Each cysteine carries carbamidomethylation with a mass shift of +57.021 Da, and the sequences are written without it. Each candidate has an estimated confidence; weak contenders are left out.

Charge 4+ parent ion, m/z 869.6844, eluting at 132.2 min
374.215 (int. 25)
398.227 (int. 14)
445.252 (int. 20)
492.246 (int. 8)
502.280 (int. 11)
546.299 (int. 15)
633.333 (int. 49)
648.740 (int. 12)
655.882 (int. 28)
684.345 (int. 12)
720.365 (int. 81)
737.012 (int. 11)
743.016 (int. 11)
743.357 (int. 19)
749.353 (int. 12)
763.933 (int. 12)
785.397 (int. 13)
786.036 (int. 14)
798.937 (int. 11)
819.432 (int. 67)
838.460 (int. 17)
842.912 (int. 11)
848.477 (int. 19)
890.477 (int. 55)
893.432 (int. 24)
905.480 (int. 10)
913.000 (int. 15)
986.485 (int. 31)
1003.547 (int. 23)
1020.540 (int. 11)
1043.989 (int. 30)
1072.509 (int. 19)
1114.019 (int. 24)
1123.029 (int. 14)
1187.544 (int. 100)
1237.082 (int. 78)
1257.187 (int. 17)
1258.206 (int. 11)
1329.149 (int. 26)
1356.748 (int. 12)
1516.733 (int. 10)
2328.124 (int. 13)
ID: KYEAGPPELLDRAEDTWDGTEVLAVSSTAGAAR
Confidence: 99%
Other possibilities: none found
PTMs: none; Molecular formula: C150H235N41O54; Monoisotopic mass: 3474.6903 Da; Precursor mass error: +5.2 ppm; Matched intensity: 71%; Order not shown by the fragments: K1-A4, G5-E14, G30-R33
Assignments:
y4	374.22
y5	445.25
b4	492.25
y11^2	502.28
y6	546.30
y7	633.33
y8	720.37
b14^2	785.40
y9	819.43
b15^2	842.91
y10	890.48
b16^2	893.43
b17^2	986.49
y11	1003.55
b18^2	1043.99
b19^2	1072.51
b20-H2O^2	1114.02
b20^2	1123.03
b21^2	1187.54
b22^2	1237.08
b24^2	1329.15

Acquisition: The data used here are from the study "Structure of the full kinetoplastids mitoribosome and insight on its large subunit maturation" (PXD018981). The study covers Leishmania tarentolae and Trypanosoma cruzi cruzi. Digested with trypsin. Acquisition was done on Q Exactive.